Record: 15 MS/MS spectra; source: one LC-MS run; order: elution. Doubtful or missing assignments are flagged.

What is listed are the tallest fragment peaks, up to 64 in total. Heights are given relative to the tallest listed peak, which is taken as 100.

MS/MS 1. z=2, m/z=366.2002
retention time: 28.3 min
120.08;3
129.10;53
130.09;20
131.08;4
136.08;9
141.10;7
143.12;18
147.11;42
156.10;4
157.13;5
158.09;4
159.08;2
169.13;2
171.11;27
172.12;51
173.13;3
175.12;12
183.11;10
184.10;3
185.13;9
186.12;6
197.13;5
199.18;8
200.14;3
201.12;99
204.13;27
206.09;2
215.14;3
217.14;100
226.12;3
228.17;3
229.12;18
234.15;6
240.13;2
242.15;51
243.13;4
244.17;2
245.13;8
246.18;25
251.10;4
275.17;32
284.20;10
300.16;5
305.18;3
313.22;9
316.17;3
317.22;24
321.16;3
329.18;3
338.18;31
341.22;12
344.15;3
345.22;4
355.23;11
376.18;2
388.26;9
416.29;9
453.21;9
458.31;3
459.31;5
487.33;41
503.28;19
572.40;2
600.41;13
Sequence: DLDIAGK [80%]
Identified fragments: a_2 201.12; y_1-H2O 129.10; int. IAG 242.15; y_1 147.11; y_3 275.17; y_2 204.13; y_1-NH3 130.09; y_5 503.28; b_2 229.12; y_4 388.26; y_2-H2O 186.12; int. DIA 300.16; b_3 344.15
Likely also present: MIAVAVK (2+), giving b_2 245.13; y_2 246.18; b_3 316.17; y_3 317.22; y_4 416.29; y_5 487.33; y_6 600.41

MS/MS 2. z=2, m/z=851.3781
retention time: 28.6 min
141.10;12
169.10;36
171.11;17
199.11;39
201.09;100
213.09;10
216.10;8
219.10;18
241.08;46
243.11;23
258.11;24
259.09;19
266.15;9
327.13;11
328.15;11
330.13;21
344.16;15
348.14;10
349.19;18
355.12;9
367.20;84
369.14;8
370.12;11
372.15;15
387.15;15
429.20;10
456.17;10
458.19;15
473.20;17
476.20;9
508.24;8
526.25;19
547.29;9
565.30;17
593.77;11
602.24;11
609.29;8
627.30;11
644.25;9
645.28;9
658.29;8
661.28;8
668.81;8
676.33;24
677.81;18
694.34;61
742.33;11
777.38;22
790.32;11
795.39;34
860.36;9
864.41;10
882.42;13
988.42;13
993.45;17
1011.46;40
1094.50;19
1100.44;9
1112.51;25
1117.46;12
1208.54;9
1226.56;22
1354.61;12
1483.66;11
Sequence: not identified

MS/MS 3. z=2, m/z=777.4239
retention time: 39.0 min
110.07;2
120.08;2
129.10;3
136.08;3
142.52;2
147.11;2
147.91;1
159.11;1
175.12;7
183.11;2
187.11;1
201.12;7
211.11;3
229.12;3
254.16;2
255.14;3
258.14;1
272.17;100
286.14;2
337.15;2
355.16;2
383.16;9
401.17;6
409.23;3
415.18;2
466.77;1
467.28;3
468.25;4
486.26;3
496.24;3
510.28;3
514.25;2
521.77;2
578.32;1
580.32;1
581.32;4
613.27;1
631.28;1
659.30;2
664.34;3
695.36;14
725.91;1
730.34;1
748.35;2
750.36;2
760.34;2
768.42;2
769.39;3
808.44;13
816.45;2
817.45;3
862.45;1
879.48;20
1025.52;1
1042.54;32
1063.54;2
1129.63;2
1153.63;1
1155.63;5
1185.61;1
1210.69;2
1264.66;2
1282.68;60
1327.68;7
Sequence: ERNNSQLIVIDPR [30%]
Identified fragments: y_2 272.17; b_11 1282.68; int. ID-CO 201.12; y_1 175.12; int. ID 229.12; y_2-NH3 255.14; precursor-H2O 2+ 768.42; b_11-H2O 1264.66; y_2-H2O 254.16

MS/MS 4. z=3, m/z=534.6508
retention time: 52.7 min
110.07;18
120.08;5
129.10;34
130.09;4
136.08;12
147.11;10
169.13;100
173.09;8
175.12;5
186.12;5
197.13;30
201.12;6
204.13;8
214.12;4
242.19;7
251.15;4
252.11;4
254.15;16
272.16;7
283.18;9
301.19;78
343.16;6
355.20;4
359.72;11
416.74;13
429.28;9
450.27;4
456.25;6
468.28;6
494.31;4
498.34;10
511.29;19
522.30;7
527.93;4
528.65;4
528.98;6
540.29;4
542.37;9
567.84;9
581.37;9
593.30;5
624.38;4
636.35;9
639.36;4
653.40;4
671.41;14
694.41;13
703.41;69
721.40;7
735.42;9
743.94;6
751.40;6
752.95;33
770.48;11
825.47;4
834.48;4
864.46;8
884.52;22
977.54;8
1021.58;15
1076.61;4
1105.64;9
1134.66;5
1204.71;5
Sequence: no confident match

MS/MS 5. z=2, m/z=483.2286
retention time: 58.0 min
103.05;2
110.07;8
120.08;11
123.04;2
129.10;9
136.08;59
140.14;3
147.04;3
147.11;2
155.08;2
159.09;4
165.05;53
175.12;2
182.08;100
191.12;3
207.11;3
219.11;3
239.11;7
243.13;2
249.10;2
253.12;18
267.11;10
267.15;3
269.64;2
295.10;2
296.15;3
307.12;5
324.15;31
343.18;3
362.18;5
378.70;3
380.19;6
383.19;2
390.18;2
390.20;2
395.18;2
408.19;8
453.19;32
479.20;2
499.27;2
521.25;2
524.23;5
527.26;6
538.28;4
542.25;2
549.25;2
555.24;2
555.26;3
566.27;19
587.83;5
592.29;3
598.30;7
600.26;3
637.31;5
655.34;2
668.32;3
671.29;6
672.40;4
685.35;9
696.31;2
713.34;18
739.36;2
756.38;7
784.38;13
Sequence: WHELFAY [85%]
Molecular formula: C49H60N10O11
Explained intensity: 69%
Protein match: LPP20 lipoprotein (SMUL_0398, A0AA86DYI5)
Order not shown by the fragments: W1-H2
Identified fragments: y_1 182.08; imm. Y 136.08; b_3 453.19; b_2 324.15; b_4 566.27; y_2 253.12; b_5 713.34; b_6 784.38; imm. F 120.08; int. HE 267.11; a_5 685.35; imm. H 110.07; a_6 756.38; int. HE-CO 239.11; int. HEL 380.19; int. HELF 527.26; int. HEL-H2O 362.18; imm. W 159.09; a_4 538.28; a_2 296.15; int. FA 219.11; int. FA-CO 191.12; int. ELF 390.20; int. HE-H2O 249.10; int. EL 243.13

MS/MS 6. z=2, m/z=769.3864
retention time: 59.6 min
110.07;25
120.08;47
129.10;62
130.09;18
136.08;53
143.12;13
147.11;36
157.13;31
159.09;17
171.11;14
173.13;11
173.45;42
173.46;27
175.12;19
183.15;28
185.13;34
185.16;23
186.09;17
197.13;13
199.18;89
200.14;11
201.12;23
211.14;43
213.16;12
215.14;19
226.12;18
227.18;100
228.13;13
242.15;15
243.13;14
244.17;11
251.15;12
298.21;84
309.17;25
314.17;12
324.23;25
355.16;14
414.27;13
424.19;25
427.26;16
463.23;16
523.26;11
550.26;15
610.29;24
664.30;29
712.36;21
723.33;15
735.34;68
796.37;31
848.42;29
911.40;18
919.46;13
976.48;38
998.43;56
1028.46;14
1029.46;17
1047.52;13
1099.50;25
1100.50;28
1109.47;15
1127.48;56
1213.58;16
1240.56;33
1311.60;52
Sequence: none found

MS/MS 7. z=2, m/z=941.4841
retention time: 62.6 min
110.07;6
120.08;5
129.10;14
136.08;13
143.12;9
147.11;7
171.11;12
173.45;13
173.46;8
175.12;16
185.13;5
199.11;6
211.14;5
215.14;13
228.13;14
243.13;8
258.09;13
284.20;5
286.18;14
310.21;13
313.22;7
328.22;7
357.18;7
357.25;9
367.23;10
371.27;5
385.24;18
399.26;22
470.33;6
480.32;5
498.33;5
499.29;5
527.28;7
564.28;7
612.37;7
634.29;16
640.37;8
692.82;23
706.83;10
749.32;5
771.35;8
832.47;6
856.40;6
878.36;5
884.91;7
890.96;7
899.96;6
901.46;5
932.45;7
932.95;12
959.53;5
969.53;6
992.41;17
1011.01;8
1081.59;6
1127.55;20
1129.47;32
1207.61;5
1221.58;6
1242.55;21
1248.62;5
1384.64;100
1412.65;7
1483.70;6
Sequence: ITLAVPC[Carbamidomethyl]PEC[Carbamidomethyl]GGPILER [90%]
Molecular formula: C81H136N22O25S2
Explained intensity: 41%
Protein match: DNA topoisomerase 1 (top1, A0AA86AP95)
Order not shown by the fragments: I1-T2, P6-C7, P8-E9, C10-E16
Identified fragments: y_12 1384.64; y_12 2+ 692.82; b_4 399.26; y_10 1127.55; int. TLAV 385.24; y_1 175.12; int. TLA 286.18; b_2 215.14; b_3-H2O 310.21; y_10 2+ 564.28; b_3 328.22; y_13 1483.70; a_5 470.33; a_4 371.27; b_5-H2O 480.32; b_5 498.33; y_8 901.46; int. LAV 284.20
Likely also present: IGGIEGLLHNEDASWDR (2+), giving b_2 171.11; b_3 228.13; b_6 527.28; y_5 634.29; b_7 640.37; y_6 749.32; y_7 878.36; y_8 992.41; y_9 1129.47; y_10 1242.55; b_12 1248.62; y_12 1412.65

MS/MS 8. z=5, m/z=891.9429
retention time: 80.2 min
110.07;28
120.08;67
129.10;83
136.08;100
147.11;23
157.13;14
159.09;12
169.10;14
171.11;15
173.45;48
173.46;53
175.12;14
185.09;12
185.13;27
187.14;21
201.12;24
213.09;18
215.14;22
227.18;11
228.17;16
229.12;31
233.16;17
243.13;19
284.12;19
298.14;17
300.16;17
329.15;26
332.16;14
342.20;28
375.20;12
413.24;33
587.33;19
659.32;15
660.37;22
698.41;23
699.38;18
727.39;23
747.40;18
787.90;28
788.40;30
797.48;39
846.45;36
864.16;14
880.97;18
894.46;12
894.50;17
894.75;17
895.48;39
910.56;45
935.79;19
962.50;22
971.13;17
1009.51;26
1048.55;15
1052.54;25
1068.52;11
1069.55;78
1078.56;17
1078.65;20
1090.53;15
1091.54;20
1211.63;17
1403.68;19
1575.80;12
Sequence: unassigned

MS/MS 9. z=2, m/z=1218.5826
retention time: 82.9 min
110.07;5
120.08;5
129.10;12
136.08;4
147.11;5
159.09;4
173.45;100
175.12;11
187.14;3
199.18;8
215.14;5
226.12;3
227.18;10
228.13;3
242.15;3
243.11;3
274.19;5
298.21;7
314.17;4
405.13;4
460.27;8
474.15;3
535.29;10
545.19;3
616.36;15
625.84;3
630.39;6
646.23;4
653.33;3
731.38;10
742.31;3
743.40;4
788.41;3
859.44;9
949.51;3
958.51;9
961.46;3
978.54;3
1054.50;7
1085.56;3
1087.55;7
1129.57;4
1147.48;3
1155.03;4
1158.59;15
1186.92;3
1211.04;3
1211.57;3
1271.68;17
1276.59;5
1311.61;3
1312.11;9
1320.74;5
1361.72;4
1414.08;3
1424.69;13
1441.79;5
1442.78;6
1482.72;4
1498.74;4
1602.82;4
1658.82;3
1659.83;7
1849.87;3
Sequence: unidentified

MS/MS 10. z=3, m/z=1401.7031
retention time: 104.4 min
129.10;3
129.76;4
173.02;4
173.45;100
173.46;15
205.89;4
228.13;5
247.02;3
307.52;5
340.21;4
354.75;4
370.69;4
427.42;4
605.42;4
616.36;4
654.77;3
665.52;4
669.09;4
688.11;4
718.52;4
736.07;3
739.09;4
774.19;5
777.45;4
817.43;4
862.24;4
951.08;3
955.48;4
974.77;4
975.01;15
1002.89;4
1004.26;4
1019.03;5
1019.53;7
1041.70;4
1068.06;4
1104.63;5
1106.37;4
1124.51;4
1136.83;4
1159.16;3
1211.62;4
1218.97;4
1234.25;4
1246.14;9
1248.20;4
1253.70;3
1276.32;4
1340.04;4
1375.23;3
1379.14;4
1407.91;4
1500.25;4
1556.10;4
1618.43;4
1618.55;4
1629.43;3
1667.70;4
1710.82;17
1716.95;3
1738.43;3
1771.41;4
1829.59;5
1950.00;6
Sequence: no confident match

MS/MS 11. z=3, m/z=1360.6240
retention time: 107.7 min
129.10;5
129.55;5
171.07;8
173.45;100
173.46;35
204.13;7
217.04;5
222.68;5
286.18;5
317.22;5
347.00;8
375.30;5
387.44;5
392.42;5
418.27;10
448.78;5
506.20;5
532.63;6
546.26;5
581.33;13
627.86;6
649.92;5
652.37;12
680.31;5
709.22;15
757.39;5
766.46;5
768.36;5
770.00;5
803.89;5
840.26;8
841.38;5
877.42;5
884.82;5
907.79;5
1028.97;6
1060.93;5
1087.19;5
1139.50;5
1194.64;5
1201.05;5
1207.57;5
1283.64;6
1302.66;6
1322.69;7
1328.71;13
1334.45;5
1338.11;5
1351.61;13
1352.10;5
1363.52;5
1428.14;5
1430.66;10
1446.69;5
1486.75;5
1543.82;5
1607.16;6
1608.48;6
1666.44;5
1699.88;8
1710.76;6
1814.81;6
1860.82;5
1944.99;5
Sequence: not identified

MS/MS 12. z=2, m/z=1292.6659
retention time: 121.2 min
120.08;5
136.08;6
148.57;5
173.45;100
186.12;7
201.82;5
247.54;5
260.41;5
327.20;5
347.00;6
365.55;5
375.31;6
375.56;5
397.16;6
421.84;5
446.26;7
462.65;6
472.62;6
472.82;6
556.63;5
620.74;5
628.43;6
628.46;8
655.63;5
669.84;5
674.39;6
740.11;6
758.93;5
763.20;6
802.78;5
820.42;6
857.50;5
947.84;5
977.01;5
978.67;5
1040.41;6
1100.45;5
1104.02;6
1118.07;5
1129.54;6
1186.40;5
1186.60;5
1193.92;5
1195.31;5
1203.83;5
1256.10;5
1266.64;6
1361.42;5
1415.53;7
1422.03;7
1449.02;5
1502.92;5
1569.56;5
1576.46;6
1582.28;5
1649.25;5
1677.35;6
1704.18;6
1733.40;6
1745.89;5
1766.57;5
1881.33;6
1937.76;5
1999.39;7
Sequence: no confident match

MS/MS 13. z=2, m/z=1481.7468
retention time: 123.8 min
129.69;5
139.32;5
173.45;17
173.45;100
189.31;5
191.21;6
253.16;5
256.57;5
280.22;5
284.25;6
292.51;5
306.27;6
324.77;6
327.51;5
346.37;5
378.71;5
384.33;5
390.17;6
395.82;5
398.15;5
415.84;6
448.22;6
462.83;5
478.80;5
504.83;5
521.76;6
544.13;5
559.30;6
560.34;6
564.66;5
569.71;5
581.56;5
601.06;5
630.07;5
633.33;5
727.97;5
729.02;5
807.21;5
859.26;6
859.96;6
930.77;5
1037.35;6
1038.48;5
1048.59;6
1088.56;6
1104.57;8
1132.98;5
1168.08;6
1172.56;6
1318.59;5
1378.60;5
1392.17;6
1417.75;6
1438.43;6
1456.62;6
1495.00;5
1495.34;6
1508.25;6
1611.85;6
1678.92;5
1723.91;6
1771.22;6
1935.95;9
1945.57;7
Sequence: unknown

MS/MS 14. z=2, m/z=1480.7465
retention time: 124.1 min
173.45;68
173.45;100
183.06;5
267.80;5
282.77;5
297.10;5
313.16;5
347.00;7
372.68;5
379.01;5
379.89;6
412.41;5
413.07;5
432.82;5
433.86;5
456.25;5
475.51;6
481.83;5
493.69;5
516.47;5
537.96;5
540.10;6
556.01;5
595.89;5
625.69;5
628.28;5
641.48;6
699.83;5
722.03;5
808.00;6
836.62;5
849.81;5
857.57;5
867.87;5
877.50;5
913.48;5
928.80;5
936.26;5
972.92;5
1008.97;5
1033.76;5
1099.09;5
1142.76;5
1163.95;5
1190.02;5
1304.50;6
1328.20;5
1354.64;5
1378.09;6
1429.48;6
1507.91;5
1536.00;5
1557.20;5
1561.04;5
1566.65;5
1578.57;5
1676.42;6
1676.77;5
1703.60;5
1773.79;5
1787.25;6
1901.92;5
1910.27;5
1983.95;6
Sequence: not identified

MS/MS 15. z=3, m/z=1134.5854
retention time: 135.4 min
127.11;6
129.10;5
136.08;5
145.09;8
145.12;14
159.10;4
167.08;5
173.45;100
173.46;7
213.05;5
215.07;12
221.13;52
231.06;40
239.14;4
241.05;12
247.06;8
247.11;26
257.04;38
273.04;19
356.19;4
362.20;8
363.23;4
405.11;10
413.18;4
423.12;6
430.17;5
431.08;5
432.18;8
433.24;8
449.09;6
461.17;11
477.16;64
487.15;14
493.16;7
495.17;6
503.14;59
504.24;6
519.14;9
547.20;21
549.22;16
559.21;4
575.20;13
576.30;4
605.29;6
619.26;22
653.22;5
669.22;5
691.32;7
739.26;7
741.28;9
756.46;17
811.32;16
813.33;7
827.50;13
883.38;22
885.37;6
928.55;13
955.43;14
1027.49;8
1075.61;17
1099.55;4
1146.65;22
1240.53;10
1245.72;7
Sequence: not identified

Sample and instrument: The study's record names Sulfurospirillum multivorans and Sulfurospirillum cavolei NBRC 109482. Sample conditions: material: cells; extract: crude extract, short SDS gel cleanup. Cleaved with trypsin. Mass spectrometer: Orbitrap Fusion. Fragmentation method: HCD.